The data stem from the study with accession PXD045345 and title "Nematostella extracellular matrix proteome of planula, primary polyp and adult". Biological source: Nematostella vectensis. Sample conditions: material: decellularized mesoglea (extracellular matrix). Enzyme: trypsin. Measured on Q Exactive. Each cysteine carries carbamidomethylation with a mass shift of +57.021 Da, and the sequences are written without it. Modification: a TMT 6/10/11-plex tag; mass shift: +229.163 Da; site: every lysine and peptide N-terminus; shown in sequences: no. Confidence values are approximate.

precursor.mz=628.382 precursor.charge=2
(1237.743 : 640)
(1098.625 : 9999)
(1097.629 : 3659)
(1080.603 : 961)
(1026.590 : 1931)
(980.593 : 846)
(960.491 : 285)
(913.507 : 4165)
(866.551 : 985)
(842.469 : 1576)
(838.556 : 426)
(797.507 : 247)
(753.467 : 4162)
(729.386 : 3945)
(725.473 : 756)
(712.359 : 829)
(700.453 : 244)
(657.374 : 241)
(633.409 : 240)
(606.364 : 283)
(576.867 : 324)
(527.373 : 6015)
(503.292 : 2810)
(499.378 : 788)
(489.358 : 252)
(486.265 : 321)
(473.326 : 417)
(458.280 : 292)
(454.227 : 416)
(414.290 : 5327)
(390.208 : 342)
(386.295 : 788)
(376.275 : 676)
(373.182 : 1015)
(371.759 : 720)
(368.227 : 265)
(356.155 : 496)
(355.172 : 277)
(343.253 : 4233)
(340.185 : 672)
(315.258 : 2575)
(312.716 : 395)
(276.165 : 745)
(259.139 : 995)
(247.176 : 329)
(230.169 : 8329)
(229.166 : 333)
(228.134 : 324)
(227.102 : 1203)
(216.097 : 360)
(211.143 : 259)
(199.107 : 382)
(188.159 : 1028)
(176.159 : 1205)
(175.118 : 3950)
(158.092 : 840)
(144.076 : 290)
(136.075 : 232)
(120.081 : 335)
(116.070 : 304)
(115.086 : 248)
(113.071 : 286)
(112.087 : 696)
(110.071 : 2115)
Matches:
1. LALPEINTR | 99%
PTMs: only the fixed ones
Elemental formula: C53[13C]4H99N14[15N]O16
Calculated monoisotopic mass: 1254.7499 Da
Intensity explained: 67%
Bonds covered: 7 of 8
Order not shown by the fragments: P4-E5
Peaks accounted for:
m/z 175.12: y1
m/z 276.17: y2
m/z 390.21: y3
m/z 503.29: y4
m/z 729.39: y6
m/z 842.47: y7
m/z 913.51: y8
m/z 343.25: b1
m/z 414.29: b2
m/z 527.37: b3
m/z 753.47: b5
m/z 866.55: b6
m/z 980.59: b7
m/z 158.09: y1-NH3
m/z 259.14: y2-NH3
m/z 373.18: y3-NH3
m/z 486.27: y4-NH3
m/z 712.36: y6-NH3
m/z 315.26: a1
m/z 386.30: a2
m/z 499.38: a3
m/z 725.47: a5
m/z 838.56: a6
m/z 199.11: internal PE-CO
m/z 211.14: internal LP
m/z 216.10: internal NT
m/z 227.10: internal PE
m/z 228.13: internal IN
m/z 340.19: internal LPE
m/z 454.23: internal PEIN
m/z 112.09: imm R-NH3
m/z 230.17: tag ion